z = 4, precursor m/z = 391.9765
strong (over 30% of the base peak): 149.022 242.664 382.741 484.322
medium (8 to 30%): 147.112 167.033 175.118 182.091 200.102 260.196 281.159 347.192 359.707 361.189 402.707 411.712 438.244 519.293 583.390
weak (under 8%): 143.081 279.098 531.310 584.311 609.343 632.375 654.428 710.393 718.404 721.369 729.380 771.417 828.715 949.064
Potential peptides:
1) LREQGHTVIGVDLK | 90%
PTMs: none; Molecular formula: C68H117N21O21; Intensity explained: 19%; Backbone bonds with an ion: 6 of 13; Neutral mass: 1563.877 Da
Assigned peaks:
402.707	b7-H2O++
411.712	b7++
147.112	y1+
361.189	b6++
260.196	y2+
531.310	y5+
584.311	b5+
721.369	b6+

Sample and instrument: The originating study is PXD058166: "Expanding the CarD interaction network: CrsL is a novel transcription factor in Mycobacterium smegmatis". Source organism: Mycolicibacterium smegmatis. FLAG pull-downs were used to find interaction partners of the essential transcription factor CarD and of ApeB in Mycobacterium smegmatis. Eluates from CarD-FLAG, ApeB-FLAG and untagged wild-type strains were analysed at exponential and stationary growth phase, one run each. The enzyme used for digestion was trypsin. Peptides were fragmented with HCD and the spectra were recorded on Orbitrap Fusion Lumos.